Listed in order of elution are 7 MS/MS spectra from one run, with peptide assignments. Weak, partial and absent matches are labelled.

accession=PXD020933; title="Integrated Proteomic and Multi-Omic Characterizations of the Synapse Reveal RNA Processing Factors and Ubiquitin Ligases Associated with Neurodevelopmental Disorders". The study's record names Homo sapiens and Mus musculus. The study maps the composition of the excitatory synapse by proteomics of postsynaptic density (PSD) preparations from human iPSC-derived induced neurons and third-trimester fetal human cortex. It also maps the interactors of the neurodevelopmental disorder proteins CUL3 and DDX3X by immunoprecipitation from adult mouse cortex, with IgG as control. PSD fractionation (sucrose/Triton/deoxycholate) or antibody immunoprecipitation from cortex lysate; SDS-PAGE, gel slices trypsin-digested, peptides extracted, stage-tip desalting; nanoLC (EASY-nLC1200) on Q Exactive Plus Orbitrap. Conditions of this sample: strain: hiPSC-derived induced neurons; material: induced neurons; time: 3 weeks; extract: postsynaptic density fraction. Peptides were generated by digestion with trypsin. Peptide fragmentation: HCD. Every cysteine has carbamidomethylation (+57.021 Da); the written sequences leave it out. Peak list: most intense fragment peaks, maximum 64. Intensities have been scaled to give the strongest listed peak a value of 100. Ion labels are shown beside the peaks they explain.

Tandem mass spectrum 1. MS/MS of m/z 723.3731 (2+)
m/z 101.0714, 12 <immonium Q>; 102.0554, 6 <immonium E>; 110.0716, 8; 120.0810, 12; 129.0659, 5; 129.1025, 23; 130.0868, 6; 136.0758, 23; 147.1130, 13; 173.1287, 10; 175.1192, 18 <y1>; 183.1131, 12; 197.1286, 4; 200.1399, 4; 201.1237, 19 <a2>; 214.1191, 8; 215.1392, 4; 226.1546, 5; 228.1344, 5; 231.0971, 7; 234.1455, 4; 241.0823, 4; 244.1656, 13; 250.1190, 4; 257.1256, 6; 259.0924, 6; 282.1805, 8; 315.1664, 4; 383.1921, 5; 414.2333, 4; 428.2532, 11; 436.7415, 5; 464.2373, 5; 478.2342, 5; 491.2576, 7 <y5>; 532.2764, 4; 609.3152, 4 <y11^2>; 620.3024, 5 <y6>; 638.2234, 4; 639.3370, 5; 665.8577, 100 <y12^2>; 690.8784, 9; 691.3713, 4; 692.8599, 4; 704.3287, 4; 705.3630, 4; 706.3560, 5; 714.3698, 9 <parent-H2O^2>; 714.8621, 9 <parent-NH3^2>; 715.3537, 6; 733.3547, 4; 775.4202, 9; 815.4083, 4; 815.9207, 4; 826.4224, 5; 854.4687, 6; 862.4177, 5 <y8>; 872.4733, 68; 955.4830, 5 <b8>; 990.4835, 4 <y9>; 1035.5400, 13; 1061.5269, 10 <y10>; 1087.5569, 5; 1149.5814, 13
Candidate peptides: {"DLRAQLEEASSAR": "firm, 99%"}
Intensity explained: 34% | Bonds covered: 8 of 12 | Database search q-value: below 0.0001 | Source protein: Alpha-internexin (INA, Q16352) | Location: 149-161 | Residues whose order the peaks leave open: L6-E7, A9-A12

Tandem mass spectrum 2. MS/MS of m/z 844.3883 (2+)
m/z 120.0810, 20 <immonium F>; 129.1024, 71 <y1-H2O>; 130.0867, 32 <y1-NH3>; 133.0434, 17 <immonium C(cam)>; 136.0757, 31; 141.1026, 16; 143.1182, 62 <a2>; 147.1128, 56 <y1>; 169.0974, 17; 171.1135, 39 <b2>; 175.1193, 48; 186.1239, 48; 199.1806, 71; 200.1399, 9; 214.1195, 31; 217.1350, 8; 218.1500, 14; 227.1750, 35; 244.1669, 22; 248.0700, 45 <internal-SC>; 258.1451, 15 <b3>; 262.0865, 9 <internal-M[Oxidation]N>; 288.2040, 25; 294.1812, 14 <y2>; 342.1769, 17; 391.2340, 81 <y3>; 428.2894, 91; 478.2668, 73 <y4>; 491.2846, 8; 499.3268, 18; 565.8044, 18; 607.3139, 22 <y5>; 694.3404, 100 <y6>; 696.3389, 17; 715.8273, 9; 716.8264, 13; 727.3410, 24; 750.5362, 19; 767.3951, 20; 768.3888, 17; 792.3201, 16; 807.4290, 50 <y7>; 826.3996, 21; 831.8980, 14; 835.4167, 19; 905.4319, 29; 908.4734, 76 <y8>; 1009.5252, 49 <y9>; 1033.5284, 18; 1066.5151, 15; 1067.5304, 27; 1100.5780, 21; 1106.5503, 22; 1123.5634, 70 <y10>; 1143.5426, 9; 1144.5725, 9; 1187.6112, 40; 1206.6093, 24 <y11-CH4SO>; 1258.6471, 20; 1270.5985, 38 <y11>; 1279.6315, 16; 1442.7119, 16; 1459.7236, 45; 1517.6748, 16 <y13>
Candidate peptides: {"GISCM[Oxidation]NTTLSESPFK": "firm, 99%"}
Intensity explained: 49% | Bonds covered: 13 of 14 | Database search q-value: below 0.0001 | Source protein: Inorganic pyrophosphatase (PPA1, Q15181) | Location: 239-253 | Residues whose order the peaks leave open: G1-I2

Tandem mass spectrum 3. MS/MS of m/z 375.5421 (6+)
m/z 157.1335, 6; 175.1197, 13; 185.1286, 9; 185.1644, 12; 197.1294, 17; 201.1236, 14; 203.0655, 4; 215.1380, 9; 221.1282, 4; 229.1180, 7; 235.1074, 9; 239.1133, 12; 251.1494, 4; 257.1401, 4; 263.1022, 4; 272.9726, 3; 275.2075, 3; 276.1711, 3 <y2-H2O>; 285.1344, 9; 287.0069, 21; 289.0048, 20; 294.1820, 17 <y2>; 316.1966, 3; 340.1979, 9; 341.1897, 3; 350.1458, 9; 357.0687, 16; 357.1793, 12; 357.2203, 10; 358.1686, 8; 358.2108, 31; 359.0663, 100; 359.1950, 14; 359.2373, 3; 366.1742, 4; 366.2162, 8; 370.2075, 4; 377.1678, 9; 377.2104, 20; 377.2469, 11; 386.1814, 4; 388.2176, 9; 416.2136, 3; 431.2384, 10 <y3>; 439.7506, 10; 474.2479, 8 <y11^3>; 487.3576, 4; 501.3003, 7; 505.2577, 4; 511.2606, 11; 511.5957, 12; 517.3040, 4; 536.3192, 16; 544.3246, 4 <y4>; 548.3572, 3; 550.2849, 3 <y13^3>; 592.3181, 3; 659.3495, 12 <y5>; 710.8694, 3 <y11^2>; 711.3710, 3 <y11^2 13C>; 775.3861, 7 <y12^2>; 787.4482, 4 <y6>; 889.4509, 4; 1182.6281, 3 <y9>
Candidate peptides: {"VKTTGIVETHFTFKDLHFK": "good, 90%"}
Intensity explained: 12% | Bonds covered: 9 of 18 | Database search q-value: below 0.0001 | Residues whose order the peaks leave open: V1-I6, T9-H10, F11-F13, F18-K19

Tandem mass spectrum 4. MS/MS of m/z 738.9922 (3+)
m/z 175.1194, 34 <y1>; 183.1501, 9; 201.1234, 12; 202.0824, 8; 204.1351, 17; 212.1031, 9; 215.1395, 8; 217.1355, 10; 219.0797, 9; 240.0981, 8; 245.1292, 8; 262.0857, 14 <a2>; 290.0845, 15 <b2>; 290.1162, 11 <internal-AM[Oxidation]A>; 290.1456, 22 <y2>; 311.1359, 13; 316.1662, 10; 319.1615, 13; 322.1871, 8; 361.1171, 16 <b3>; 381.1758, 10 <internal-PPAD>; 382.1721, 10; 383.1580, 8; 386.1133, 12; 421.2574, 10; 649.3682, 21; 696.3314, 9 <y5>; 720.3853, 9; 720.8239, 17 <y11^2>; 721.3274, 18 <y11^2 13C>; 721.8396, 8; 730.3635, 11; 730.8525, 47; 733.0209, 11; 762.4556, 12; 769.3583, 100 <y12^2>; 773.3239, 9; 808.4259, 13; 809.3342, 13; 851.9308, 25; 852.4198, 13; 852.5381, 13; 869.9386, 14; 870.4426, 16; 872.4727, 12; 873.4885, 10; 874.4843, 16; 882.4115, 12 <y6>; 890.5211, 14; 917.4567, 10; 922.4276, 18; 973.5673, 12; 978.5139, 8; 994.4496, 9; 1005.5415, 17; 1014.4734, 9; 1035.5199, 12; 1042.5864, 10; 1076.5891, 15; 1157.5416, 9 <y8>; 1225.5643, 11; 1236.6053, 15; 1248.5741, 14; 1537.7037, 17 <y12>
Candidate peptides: {"CEAM[Oxidation]AVPPADFQWYKDDR": "firm, 99%"}
Intensity explained: 32% | Bonds covered: 9 of 17 | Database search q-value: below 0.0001 | Residues whose order the peaks leave open: C1-E2, M4-V6, P8-D10, F11-Q12, Y14-D16

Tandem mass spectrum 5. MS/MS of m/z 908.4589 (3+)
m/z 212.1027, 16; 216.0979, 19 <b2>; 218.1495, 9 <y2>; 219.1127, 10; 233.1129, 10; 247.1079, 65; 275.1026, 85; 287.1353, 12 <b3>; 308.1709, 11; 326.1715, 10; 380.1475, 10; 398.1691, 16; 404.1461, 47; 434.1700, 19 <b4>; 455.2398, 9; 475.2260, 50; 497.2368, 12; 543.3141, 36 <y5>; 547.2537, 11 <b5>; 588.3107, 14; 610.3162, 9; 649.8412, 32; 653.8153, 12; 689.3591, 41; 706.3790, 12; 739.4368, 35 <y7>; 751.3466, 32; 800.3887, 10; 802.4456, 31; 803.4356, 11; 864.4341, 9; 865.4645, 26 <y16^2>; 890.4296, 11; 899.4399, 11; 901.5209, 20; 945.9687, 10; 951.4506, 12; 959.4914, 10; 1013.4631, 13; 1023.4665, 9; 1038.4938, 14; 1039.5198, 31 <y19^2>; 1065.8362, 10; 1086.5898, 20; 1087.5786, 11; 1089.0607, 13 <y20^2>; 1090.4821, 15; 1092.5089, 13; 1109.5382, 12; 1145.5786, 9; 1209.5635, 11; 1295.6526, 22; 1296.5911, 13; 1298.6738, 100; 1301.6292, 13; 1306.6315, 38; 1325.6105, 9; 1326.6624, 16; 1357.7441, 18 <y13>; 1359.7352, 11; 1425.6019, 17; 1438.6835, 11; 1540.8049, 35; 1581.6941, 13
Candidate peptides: {"NTAM[Oxidation]LVCSTPQFPHGVIDPVPEVAK": "good, 90%"}
Intensity explained: 18% | Bonds covered: 10 of 24 | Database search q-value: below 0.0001 | Source protein: Sphingosine-1-phosphate lyase 1 (SGPL1, O95470) | Location: 279-303 | Residues whose order the peaks leave open: N1-T2, C7-T9, P10-F12, P13-D18, P19-V20, P21-V23, A24-K25

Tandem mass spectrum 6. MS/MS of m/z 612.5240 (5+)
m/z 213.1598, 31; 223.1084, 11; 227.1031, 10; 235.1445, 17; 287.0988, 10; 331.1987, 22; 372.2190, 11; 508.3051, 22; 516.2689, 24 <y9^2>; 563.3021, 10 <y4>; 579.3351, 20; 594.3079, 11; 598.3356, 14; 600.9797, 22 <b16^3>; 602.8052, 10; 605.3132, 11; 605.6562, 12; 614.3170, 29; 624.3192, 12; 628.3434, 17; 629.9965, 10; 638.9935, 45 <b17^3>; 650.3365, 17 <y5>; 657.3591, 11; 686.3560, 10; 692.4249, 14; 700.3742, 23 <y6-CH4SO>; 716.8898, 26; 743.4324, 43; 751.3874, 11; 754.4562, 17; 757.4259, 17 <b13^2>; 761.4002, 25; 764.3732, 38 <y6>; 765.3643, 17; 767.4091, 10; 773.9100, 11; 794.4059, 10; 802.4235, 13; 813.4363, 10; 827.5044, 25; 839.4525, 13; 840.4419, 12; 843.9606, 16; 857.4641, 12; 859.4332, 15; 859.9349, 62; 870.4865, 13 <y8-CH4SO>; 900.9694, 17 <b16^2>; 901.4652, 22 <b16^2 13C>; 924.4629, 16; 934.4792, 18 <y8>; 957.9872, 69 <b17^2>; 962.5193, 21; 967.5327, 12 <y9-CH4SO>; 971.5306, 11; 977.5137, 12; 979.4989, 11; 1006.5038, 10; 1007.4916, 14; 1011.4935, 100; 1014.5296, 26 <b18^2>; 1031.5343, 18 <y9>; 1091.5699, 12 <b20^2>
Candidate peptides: {"HLDRVDSILLTHIGDDNLPGINSM[Oxidation]LQR": "good, 90%"}
Intensity explained: 32% | Bonds covered: 9 of 26 | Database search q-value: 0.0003 | Residues whose order the peaks leave open: H1-I13, G14-D16, M24-R27

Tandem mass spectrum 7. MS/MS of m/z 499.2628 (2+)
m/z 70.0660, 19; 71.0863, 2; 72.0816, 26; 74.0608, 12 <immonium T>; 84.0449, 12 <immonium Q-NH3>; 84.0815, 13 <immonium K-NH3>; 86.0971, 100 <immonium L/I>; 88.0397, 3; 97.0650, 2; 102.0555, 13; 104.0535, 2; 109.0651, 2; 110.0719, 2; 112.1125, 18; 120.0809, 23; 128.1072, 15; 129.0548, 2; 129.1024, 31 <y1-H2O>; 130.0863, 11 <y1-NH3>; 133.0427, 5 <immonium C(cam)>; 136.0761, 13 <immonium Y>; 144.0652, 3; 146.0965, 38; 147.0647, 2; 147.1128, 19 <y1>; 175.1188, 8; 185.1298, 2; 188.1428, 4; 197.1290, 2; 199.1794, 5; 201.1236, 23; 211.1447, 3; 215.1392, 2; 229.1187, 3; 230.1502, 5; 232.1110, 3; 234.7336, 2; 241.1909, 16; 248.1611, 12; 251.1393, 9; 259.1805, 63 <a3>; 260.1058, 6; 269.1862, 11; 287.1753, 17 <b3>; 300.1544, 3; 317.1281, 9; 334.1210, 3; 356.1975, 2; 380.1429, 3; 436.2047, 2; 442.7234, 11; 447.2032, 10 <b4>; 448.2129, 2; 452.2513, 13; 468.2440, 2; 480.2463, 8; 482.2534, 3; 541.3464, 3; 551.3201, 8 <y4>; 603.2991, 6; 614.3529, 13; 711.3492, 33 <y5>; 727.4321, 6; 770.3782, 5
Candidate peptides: {"GTKCQLYK": "fair, 70%"}